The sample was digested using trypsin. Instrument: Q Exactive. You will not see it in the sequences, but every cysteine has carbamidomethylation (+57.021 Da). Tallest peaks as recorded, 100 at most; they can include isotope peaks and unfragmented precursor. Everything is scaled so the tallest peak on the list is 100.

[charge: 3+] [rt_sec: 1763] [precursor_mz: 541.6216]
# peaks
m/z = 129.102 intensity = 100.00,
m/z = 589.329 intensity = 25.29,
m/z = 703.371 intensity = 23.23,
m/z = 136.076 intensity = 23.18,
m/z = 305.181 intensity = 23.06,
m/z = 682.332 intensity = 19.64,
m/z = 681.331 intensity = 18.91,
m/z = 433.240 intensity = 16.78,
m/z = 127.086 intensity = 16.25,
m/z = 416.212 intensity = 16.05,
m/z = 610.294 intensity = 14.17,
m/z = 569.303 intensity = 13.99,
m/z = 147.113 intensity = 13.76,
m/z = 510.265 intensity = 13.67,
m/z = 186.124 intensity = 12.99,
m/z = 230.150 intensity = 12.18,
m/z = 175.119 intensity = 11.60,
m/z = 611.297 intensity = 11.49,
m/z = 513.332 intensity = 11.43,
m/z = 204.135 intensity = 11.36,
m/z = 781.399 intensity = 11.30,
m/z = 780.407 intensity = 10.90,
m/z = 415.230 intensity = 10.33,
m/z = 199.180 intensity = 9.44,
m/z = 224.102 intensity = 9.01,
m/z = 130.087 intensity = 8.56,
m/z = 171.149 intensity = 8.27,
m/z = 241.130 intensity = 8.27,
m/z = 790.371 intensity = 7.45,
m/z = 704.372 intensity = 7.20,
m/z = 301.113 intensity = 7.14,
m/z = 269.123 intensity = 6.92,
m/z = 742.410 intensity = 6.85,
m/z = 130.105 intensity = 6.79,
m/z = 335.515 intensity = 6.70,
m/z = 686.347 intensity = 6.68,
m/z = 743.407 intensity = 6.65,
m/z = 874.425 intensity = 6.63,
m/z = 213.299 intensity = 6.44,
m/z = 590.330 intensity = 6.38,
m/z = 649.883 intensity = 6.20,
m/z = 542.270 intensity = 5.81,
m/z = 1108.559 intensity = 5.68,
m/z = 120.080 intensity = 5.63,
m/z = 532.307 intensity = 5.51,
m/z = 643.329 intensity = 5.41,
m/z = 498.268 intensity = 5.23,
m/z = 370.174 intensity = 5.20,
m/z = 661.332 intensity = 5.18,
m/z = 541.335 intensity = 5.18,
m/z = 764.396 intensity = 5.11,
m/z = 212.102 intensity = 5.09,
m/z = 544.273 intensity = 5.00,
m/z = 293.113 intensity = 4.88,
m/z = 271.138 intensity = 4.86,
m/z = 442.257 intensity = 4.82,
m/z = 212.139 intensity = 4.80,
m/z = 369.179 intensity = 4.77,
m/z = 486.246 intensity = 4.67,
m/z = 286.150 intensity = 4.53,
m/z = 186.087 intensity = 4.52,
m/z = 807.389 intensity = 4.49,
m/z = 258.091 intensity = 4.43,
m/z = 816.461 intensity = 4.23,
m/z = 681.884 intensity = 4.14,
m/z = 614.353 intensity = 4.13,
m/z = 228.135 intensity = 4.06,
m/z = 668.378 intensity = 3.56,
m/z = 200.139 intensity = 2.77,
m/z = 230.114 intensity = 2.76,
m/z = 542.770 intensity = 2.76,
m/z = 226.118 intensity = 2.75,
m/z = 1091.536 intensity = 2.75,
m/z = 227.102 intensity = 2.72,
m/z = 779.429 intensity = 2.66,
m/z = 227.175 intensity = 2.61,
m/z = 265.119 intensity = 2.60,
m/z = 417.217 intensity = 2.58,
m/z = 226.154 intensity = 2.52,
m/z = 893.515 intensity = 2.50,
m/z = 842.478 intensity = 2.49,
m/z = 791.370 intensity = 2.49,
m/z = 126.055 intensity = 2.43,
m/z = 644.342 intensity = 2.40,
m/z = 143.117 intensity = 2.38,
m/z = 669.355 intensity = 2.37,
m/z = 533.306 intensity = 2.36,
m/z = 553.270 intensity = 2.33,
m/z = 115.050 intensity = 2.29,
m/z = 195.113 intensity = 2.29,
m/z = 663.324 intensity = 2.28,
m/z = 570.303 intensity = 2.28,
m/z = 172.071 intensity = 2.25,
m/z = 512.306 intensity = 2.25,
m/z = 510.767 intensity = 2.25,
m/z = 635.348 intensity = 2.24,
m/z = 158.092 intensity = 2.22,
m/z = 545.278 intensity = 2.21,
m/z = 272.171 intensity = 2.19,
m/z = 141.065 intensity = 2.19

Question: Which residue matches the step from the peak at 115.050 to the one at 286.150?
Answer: The spacing of 171.100 matches lysine (K) with carbamylation, whose residue mass is 171.101.

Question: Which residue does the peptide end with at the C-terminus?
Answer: K, lysine.

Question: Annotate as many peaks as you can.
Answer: 115.05: b_2, 129.10: y_1-H2O, 130.09: y_1-NH3, 130.11: y_1-H2O iso1, 136.08: immonium Y, 147.11: y_1, 186.12: y_2-H2O, 204.14: y_2, 269.12: b_3-NH3, 271.14: internal NGV, 286.15: b_3, 305.18: y_3, 370.17: b_4-NH3, 415.23: y_4-H2O, 416.21: y_4-NH3, 417.22: y_4-NH3 iso1, 433.24: y_4, 498.27: b_5-NH3, 532.31: y_5, 533.31: y_5 iso1, 589.33: y_6, 590.33: y_6 iso1, 661.33: b_6-NH3, 669.36: y_12^2, 686.35: y_7-NH3, 703.37: y_7, 704.37: y_7 iso1, 790.37: b_7-NH3, 791.37: b_7-NH3 iso1, 807.39: b_7, 816.46: y_8, 1091.54: b_10, 1108.56: y_10

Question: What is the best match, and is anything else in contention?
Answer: GGK(+43.01)TKYELNGVQTGK
ID confidence: 85%

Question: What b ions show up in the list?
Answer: b2, b3, b7 and b10.

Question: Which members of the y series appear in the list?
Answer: y1, y2, y3, y4, y5, y6, y7, y8, y10 and y12.

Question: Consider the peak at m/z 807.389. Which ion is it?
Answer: You are looking at b_7 at m/z 807.389, which corresponds to the first 7 residues (GGKTKYE), charge 1+.

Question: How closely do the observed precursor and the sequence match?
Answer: That is an error of +0.4 ppm, since the calculated m/z is 541.6214.